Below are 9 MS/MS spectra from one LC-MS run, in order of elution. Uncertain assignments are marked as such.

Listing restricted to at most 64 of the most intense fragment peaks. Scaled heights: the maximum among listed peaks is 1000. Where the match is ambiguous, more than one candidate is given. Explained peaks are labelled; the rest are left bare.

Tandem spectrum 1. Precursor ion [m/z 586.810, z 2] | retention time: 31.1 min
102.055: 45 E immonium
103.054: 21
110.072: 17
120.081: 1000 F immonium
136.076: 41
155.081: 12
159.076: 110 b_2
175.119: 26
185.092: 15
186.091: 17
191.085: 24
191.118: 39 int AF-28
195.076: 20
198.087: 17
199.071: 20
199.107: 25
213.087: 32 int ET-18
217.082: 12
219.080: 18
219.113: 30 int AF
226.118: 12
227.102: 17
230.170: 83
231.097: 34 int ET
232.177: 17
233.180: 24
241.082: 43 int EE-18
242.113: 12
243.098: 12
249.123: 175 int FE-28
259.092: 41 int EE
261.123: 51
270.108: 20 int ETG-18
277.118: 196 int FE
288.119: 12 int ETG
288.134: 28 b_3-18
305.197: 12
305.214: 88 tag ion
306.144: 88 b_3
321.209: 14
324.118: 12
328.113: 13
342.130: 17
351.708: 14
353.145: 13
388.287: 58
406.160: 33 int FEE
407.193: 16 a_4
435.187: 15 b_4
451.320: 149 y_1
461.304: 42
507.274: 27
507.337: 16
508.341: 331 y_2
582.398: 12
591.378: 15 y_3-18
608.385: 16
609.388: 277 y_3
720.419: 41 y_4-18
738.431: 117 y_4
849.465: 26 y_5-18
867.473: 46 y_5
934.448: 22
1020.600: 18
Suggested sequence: SAFEETGK(+304.21) (99%)
Monoisotopic mass: 1171.6046 Da; Explained intensity: 79%

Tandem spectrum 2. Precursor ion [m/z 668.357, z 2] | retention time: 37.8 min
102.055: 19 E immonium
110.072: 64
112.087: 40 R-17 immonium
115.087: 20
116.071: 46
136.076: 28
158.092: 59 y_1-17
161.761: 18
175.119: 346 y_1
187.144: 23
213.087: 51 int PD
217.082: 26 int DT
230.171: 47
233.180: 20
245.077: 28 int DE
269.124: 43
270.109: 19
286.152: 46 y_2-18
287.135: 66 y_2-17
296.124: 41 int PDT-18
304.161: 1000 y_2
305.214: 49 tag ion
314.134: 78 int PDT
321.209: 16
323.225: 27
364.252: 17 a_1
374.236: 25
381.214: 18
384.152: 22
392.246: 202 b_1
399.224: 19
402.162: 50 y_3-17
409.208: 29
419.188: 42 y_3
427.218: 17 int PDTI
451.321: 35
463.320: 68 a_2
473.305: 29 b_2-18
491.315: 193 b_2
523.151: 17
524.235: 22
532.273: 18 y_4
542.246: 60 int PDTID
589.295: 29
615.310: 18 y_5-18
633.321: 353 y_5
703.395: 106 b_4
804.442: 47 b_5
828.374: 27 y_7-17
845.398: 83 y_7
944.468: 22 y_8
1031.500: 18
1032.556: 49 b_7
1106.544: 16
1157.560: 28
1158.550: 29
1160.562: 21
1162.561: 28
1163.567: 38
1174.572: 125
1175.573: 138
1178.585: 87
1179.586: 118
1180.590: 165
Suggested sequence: (+304.21)-SVPDTIDER (99%)
Monoisotopic mass: 1334.7002 Da; Explained intensity: 70%

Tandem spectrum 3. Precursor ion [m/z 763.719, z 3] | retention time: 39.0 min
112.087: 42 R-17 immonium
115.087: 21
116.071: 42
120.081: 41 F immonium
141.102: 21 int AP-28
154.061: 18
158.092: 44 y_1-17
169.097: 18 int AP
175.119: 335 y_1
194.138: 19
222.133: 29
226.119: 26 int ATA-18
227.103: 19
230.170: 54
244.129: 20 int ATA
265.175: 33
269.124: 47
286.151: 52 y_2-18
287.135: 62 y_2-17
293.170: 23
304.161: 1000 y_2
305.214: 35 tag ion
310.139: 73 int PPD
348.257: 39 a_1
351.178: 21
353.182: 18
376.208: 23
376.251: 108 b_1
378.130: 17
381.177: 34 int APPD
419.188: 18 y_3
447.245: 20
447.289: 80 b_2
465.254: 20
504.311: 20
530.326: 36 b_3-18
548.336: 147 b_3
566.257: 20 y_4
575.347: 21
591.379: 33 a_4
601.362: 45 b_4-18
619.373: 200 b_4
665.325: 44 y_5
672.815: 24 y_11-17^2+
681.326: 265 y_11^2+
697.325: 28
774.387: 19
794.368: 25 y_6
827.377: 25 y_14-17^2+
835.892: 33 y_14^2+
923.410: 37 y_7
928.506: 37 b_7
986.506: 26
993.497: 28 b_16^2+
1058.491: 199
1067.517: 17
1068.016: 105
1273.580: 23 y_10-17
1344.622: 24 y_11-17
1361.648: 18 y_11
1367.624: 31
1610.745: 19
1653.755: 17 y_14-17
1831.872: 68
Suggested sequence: (+304.21)-AATAPPDAPNREEVFDER (99%)
Monoisotopic mass: 2288.1358 Da; Explained intensity: 76%

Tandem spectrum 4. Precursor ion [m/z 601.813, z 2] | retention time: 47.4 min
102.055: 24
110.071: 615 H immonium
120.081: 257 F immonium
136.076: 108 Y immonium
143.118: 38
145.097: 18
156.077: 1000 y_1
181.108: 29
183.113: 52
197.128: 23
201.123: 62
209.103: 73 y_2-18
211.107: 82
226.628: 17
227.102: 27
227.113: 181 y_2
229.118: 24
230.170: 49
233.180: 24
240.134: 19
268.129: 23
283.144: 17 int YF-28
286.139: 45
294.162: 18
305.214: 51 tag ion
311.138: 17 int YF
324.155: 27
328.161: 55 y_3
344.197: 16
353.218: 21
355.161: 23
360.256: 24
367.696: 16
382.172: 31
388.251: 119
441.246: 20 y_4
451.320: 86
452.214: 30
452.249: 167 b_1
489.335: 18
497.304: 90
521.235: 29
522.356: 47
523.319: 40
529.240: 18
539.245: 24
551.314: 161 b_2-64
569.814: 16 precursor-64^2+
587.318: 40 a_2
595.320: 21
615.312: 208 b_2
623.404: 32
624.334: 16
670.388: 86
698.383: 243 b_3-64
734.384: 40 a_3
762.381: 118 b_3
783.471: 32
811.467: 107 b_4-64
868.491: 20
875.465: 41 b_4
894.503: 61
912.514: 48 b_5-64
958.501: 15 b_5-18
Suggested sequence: (+304.21)-M(+15.99)YFLTAH (99%)
Monoisotopic mass: 1201.6126 Da; Explained intensity: 71%

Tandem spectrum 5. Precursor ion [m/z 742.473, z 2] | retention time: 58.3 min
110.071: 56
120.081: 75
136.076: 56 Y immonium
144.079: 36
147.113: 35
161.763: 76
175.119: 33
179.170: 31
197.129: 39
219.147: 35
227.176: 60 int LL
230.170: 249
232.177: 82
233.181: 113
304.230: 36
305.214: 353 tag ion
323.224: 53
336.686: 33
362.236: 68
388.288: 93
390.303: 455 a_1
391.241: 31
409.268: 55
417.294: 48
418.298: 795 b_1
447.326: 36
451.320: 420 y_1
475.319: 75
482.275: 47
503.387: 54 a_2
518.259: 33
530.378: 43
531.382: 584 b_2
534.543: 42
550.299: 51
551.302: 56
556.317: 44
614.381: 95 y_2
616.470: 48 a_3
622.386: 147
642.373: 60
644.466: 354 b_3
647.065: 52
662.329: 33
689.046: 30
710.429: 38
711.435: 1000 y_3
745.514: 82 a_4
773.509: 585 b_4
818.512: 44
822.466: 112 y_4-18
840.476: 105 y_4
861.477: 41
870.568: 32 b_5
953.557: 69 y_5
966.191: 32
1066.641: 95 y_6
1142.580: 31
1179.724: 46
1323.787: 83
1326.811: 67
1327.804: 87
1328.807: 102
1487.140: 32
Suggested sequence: (+304.21)-LLLEPYK(+304.21) (98%)
Monoisotopic mass: 1482.9307 Da; Explained intensity: 67%

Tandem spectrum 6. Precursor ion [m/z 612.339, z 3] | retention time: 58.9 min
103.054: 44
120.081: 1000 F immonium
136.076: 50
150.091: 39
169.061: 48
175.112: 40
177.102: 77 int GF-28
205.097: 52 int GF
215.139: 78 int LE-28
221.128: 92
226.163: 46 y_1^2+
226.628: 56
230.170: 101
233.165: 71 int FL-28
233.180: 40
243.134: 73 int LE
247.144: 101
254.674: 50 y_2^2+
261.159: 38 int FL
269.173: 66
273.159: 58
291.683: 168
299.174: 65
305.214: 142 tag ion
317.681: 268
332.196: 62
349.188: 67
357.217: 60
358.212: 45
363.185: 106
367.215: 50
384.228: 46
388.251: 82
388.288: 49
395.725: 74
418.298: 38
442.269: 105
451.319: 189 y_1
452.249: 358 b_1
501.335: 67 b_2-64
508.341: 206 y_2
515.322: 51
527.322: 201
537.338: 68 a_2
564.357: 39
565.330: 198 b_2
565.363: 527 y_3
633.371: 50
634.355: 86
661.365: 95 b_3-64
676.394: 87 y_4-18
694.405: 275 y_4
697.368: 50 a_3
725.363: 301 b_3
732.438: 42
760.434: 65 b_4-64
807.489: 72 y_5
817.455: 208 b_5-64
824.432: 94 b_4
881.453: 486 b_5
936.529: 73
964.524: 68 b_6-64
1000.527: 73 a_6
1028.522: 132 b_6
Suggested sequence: (+304.21)-M(+15.99)IC(+57.02)VGFLEGGK(+304.21) (99%)
Monoisotopic mass: 1833.9978 Da; Explained intensity: 67%

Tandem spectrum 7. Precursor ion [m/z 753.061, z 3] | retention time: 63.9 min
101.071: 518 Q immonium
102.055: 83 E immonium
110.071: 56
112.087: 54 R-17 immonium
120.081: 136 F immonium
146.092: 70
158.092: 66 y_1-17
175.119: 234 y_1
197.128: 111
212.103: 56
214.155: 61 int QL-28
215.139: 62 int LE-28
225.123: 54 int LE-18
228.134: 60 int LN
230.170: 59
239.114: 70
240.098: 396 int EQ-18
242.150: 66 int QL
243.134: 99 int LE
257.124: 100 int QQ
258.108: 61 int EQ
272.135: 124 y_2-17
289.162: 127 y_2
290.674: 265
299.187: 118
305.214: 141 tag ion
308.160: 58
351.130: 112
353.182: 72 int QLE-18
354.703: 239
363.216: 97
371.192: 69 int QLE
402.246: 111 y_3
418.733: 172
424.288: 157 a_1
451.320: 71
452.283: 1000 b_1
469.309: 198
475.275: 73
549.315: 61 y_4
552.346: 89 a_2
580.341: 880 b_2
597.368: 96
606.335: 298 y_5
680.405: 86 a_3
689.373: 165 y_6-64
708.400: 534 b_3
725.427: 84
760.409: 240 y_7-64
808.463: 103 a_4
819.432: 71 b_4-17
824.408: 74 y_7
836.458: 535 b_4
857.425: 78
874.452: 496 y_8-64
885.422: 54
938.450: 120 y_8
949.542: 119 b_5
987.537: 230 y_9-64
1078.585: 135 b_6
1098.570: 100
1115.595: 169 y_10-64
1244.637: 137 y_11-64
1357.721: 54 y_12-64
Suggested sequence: (+304.21)-FQQQLEQLNAM(+15.99)GFLNR (90%)
Monoisotopic mass: 2256.1646 Da; Explained intensity: 79%

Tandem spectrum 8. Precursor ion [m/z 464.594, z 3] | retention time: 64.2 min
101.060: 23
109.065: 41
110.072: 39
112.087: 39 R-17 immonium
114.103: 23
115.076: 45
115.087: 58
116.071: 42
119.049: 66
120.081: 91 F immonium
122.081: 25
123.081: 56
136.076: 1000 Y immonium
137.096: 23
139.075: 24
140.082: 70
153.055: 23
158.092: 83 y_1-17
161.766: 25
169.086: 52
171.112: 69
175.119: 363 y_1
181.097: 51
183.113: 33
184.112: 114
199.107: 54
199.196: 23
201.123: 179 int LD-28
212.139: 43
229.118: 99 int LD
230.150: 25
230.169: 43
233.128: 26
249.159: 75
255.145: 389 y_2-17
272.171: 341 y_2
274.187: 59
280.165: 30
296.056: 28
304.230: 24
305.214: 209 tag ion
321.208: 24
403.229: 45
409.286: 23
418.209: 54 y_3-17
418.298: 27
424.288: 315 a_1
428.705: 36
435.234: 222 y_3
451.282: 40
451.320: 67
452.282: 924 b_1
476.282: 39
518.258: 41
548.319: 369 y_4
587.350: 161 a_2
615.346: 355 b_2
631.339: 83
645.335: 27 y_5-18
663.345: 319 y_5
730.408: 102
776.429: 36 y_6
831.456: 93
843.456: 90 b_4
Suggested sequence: (+304.21)-FYLDLYPR isolated at M+1 (99%)
Monoisotopic mass: 1389.7617 Da; Explained intensity: 74%

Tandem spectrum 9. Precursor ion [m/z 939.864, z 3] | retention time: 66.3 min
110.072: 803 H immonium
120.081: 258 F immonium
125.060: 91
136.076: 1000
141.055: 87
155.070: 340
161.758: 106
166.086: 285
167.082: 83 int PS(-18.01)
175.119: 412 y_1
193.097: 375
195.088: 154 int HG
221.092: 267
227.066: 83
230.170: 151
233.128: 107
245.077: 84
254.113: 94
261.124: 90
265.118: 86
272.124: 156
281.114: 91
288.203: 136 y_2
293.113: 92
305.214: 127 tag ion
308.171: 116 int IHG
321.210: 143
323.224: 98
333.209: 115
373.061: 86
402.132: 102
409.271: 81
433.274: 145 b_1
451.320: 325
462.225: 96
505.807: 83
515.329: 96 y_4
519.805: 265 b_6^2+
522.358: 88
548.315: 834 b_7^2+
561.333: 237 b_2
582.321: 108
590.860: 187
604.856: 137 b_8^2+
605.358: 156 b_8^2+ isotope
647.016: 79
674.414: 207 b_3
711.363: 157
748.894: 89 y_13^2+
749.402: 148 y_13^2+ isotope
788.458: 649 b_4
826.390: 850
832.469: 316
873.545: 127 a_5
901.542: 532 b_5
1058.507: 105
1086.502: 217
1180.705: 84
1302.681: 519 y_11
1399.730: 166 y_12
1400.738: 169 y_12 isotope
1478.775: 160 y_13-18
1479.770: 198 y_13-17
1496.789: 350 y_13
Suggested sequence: (+304.21)-QQLNIHGLLPPS(-18.01)FNSQEIQVLR (45%) or (+304.21)-QQLNIHGLLPPSFNS(-18.01)QEIQVLR (35%)
These differ only in where the modification sits.

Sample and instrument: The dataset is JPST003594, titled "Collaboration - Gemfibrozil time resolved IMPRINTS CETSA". Source organism: Homo sapiens. Time-resolved IMPRINTS-CETSA (thermal shift proteomics) study of PC3 prostate cancer cells treated with 1 mM gemfibrozil, to find proteins whose thermal stability changes over time after treatment. DMSO control and four treatment times (30 min, 2 h, 6 h, 12 h) in three biological replicates were TMT16-multiplexed per heating temperature and fractionated before LC-MS. For digestion, trypsin was used. The peptide ions were fragmented by HCD; the mass spectrometer was Q Exactive.